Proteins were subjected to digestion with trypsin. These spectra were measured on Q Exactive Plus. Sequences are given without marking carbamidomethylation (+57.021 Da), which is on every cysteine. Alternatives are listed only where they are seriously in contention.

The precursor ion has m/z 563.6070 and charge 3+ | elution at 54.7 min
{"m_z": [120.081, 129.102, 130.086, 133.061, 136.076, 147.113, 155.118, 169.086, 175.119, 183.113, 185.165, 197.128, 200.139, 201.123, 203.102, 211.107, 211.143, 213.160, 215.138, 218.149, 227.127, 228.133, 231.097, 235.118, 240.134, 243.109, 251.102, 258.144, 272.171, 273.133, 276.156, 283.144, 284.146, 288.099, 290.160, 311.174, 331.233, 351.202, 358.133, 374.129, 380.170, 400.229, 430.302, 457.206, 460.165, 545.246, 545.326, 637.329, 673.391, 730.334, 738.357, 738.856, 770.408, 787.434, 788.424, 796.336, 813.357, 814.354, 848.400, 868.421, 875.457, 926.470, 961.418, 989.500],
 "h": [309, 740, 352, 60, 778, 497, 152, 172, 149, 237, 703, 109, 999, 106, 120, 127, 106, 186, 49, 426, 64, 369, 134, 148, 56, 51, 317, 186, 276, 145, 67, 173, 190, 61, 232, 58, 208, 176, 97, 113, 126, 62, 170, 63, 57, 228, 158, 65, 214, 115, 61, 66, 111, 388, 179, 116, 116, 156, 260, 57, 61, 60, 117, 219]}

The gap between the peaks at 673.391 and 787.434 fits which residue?
Difference 114.043, in line with asparagine (N) (residue mass 114.043).

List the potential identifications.
NLTEDNSQNQDVIAK [almost certain, 99%]

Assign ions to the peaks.
129.102 (y1-H2O); 130.086 (y1-NH3); 147.113 (y1); 200.139 (a2); 201.123 (y2-NH3); 211.107 (b2-NH3); 218.149 (y2); 228.133 (b2); 311.174 (b3-H2O); 331.233 (y3); 358.133 (internal-NQD); 430.302 (y4); 457.206 (internal-NQDV); 460.165 (internal-TEDN); 545.326 (y5); 673.391 (y6); 770.408 (y7-NH3); 787.434 (y7)

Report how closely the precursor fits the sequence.
Theoretical m/z = 563.6077, thus error = -1.3 ppm.

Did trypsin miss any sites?
No missed sites.

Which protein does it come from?
Ataxin-10 (Atxn10, P28658), residues 424 to 438.